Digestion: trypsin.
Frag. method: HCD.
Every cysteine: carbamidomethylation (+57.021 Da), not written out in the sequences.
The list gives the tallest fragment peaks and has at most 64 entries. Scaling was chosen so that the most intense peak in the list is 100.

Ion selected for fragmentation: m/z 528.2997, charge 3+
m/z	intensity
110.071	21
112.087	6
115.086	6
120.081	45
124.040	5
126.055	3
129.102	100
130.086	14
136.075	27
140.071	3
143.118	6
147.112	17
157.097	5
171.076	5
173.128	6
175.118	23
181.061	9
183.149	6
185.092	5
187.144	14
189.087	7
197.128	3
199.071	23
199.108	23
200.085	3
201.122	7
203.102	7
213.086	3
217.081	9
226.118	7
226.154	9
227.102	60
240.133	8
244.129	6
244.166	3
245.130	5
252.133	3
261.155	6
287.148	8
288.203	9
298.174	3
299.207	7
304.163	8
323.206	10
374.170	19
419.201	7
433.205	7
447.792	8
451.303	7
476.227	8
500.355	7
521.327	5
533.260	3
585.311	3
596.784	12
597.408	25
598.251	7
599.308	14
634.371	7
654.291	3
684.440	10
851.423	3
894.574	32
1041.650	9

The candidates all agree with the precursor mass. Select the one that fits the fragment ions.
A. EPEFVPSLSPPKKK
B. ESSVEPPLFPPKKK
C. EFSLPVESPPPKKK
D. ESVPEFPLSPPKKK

Answer: D (ESVPEFPLSPPKKK). For the b and y ions, the match counts are 6 for A, 5 for B, 4 for C and 11 for D.

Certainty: 99%
Fragment annotation: y1 at 147.112; y4 at 500.355; y5 at 597.408; y5^2 at 299.207; y6 at 684.440; y8 at 894.574; y8^2 at 447.792; y9 at 1041.650; y9^2 at 521.327; y11^2 at 634.371; b2 at 217.081; y1-18 at 129.102; y1-17 at 130.086; b2-18 at 199.071; a2 at 189.087; internal PLS at 298.174; internal PPK at 323.206; internal PEF at 374.170; internal PPKK at 451.303; immonium F at 120.081